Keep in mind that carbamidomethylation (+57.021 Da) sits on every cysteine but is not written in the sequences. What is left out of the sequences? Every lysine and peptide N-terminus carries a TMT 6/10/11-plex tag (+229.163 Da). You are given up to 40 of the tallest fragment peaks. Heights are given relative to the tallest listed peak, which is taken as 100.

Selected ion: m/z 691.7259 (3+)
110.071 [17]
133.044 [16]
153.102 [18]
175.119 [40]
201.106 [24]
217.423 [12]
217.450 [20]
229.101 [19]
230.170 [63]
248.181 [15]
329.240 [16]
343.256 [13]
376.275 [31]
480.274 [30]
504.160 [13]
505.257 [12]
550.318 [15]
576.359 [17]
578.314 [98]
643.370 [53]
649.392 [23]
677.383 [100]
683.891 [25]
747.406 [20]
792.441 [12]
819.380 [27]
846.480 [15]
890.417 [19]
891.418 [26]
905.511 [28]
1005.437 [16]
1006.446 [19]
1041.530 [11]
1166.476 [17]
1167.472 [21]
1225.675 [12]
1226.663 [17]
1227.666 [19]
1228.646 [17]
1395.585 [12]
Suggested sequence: VIN(+0.98)DKHDDVMAK, outside chance, 30%; else something unlisted, favoured, 70%
Measured neutral mass: 2072.156 Da
Fragment annotation: 376.275 y1; 792.441 y5; 329.240 b1; 110.071 immonium H; 230.170 cleaved tag

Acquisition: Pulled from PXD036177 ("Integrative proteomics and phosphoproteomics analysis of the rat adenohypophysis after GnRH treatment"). Origin (species): Rattus norvegicus. The sample: material: adenohypophysis; multiplexed conditions: negative control and GnRH (gonadorelin) treated. Proteolytic enzyme: trypsin. The fragmentation method was HCD, and the measurements were made on Q Exactive HF.